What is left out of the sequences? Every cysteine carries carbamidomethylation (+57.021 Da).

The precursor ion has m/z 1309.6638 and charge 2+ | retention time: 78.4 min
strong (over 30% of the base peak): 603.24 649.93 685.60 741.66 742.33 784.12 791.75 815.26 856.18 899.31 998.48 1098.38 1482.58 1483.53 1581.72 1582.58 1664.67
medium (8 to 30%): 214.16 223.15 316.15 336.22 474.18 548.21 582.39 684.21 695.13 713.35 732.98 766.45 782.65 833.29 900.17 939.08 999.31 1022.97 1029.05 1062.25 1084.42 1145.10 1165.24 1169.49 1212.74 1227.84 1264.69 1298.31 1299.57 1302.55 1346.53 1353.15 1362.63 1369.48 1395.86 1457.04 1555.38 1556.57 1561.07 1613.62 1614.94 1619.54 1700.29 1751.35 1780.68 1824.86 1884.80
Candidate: TGPAATTLADGAAAEALVESSEVAVIGF [90%]
Mass error: +0.3 ppm
Matched intensity: 27%
Bond coverage: 11 of 27
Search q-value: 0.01
Precursor neutral mass: 2617.313 Da
Peak labels: 899.31 (b10); 784.12 (b9); 1581.72 (b18); 1482.58 (b17); 1483.53 (b17 isotope); 1582.58 (b18 isotope); 1098.38 (b13); 900.17 (b10 isotope); 1369.48 (b16); 1169.49 (b14); 713.35 (b8); 1302.55 (y13-H2O); 695.13 (b8-H2O); 223.15 (y2); 1884.80 (b21); 336.22 (y3)

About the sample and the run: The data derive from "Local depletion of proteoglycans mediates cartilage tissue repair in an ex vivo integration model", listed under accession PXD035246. The sample analysed here came from Sus scrofa domesticus. Sample details: material: articular cartilage explant; medium: SILAC DMEM with 10% dialyzed FBS, heavy arginine and lysine. Cleavage enzyme: trypsin. MS/MS on Orbitrap Fusion Lumos, fragmentation by HCD. The fragment scans are low resolution (about ±0.5 m/z).